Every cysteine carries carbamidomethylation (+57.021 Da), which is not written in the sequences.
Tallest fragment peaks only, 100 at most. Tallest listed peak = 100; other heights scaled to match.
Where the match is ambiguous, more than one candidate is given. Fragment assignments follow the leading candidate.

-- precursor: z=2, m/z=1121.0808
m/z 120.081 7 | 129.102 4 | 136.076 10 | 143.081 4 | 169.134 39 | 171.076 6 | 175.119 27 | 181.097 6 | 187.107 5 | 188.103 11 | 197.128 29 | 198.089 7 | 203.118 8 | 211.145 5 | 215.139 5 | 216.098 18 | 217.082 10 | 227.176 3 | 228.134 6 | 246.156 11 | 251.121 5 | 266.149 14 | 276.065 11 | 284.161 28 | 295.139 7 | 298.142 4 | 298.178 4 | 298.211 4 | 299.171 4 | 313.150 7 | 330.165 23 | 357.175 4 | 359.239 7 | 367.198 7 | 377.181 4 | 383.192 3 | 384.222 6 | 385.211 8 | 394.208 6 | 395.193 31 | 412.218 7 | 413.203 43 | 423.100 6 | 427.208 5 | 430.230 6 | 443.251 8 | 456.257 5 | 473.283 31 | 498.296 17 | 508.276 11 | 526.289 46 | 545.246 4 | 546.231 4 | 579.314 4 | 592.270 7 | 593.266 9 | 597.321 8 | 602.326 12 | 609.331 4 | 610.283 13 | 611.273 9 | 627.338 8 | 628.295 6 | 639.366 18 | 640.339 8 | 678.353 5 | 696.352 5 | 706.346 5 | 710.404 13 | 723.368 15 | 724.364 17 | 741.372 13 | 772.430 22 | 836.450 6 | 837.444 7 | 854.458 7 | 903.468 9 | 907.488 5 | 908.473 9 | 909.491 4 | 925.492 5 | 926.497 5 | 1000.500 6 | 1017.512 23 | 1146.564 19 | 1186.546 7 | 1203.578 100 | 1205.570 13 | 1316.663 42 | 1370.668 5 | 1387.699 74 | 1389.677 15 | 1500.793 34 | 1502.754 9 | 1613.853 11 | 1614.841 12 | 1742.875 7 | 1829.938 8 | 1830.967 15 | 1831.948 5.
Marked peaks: 169.134 is internal PV-CO | 175.119 is y1 | 187.107 is internal VS | 188.103 is a2 | 197.128 is internal PV | 198.089 is b2-H2O | 216.098 is b2 | 217.082 is internal SE | 227.176 is internal LI | 228.134 is internal NL | 246.156 is y2 | 266.149 is internal PVS-H2O | 284.161 is internal PVS | 295.139 is b3-H2O | 298.178 is internal TPV | 298.211 is internal LIA | 299.171 is internal NLA | 313.150 is b3 | 330.165 is internal SEL | 357.175 is internal LEN | 359.239 is y3 | 384.222 is a4 | 385.211 is internal TPVS | 394.208 is b4-H2O | 395.193 is b4-NH3 | 412.218 is b4 | 413.203 is internal PVSE | 443.251 is internal SELI | 456.257 is y4-NH3 | 473.283 is y4 | 526.289 is internal PVSEL | 602.326 is y5 | 610.283 is b6-H2O | 611.273 is b6-NH3 | 628.295 is b6 | 639.366 is internal PVSELI | 723.368 is b7-H2O | 741.372 is b7 | 772.430 is y7 | 836.450 is b8-H2O | 837.444 is b8-NH3 | 854.458 is b8 | 903.468 is y8 | 907.488 is b9-H2O | 908.473 is b9-NH3 | 925.492 is b9 | 926.497 is b9 iso1 | 1000.500 is y9-NH3 | 1017.512 is y9 | 1146.564 is y10 | 1186.546 is y11-NH3 | 1203.578 is y11 | 1316.663 is y12 | 1370.668 is y13-NH3 | 1387.699 is y13 | 1500.793 is y14 | 1613.853 is y15 | 1829.938 is y17
Interpretation: NTPVSELIALGENMGLENLAR
Conf.: secure, 99%
Competing matches: n/a
Chemical formula: C95H161N27O33S
Calculated mass: 2240.1471 Da
Intensity explained: 75%
Cleavages seen: 17 of 20
Order taken from the database: N1-T2, S5-E6, G15-L16

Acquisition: Species in the dataset: Candida albicans and Proteus mirabilis HI4320. Proteolysis was carried out with trypsin. Data acquired on Q Exactive HF.